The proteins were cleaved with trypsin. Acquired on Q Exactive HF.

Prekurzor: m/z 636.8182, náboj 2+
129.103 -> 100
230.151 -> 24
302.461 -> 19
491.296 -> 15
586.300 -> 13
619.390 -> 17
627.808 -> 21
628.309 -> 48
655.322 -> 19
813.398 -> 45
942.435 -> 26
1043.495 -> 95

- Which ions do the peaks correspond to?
  y5	655.322
y7 +SA	813.398
y8 +E	942.435
y9 +T	1043.495
y10^2+ +K	586.300
b2 +TK	230.151
parent-H2O^2+	627.808
parent-NH3^2+	628.309

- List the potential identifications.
  TKTESAHTQNR 99%

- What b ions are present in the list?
  b2.

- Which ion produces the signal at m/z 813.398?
  The ion at m/z 813.398 is y7, corresponding to the last 7 residues (SAHTQNR), charge 1+.